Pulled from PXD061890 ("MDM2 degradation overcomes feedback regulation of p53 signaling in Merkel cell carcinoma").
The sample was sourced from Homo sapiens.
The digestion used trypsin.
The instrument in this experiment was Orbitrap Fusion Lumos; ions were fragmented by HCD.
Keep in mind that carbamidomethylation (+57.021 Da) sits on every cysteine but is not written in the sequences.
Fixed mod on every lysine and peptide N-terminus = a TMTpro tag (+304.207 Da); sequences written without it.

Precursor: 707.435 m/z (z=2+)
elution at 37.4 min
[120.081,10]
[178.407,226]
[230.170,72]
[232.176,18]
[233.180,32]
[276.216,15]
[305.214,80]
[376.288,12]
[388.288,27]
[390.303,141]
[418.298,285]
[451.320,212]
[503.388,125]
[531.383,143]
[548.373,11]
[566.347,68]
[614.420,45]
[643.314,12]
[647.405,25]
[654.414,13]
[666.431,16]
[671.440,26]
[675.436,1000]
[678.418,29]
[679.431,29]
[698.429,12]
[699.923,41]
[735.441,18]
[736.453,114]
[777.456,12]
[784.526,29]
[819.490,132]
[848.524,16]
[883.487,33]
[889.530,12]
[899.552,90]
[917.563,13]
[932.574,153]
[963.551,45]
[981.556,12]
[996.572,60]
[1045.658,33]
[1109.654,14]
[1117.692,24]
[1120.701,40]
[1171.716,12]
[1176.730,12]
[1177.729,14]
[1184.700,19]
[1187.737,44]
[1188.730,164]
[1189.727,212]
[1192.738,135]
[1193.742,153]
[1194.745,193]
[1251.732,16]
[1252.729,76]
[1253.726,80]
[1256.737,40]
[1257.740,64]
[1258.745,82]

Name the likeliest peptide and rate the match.
IIM[+15.9949]GLDK
How sure: 99%

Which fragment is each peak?
- 305.214: intact tag
- 390.303: a1
- 418.298: b1
- 451.320: y1
- 503.388: a2
- 531.383: b2
- 566.347: y2
- 614.420: b3-CH4SO
- 671.440: b4-CH4SO
- 675.436: precursor-CH4SO++
- 678.418: b3
- 679.431: y3
- 698.429: precursor-H2O++
- 735.441: b4
- 736.453: y4
- 784.526: b5-CH4SO
- 819.490: y5-CH4SO
- 848.524: b5
- 883.487: y5
- 899.552: b6-CH4SO
- 932.574: y6-CH4SO
- 963.551: b6
- 996.572: y6

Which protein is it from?
Nuclear cap-binding protein subunit 2 (NCBP2, P52298), residues 69 to 75.